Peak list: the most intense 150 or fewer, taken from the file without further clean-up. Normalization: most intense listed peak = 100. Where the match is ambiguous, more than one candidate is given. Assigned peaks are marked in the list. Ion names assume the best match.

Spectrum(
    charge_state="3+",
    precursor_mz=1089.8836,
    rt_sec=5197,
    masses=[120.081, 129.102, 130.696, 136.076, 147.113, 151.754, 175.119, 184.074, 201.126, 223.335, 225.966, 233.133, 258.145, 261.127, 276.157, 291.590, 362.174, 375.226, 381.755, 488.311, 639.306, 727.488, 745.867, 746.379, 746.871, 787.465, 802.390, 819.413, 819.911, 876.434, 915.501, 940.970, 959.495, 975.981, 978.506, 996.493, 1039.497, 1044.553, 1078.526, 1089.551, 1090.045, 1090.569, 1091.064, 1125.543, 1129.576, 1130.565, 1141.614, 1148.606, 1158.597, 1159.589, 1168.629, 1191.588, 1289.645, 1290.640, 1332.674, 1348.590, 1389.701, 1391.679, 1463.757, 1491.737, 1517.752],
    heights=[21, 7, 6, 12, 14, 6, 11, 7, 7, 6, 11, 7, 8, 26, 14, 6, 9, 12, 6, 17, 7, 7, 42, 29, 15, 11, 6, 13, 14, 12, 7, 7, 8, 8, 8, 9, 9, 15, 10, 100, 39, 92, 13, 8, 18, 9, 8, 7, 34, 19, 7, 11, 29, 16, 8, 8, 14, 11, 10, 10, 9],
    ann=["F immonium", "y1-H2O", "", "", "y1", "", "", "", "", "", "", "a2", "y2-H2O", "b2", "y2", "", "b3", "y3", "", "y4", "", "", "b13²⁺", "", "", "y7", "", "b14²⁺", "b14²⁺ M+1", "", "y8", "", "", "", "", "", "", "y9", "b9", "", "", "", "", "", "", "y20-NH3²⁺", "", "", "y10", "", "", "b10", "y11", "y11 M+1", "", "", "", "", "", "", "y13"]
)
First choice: M[+15.9949]LTPTFHFSILADFLEVMNEQAEVLVEK [0.99]
Modified residues: oxidation on M1 | Chemical formula: C149H231N33O45S2 | Calculated monoisotopic mass: 3266.6243 Da | Error: +1.4 ppm

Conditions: The sample comes from Scophthalmus maximus. Proteins were digested with trypsin. The instrument was Q Exactive HF, and the fragmentation method was HCD.